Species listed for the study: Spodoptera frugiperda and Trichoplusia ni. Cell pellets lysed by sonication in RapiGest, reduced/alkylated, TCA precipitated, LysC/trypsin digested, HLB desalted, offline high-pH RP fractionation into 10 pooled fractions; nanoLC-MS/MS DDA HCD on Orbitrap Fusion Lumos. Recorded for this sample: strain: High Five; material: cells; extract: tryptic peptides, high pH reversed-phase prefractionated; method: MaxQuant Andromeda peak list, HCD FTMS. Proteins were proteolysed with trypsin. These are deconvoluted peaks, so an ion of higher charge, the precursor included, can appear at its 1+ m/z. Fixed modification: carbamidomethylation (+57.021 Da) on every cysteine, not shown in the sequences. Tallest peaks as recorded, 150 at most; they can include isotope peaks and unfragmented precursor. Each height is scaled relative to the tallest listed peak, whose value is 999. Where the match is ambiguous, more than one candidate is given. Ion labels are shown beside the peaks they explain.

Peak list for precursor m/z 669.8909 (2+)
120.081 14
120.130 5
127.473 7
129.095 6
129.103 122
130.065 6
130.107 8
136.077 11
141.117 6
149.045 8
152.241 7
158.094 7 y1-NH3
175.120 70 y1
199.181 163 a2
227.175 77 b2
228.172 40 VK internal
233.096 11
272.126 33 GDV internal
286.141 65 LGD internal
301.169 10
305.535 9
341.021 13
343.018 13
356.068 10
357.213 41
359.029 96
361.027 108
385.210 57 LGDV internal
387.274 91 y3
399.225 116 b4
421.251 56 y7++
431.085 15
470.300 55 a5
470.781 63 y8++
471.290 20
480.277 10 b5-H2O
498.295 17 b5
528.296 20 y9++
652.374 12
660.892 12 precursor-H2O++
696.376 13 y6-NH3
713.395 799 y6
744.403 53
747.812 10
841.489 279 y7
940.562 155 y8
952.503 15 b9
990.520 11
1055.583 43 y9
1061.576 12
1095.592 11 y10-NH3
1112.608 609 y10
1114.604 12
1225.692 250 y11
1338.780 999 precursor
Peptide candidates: {"LLGDVKPNDVLR": "99%"}
Modified residues: none
Error: +0.4 ppm
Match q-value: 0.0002
Protein's organism: Trichoplusia ni
Order not fixed by the main ion series: P7-D9, V10-L11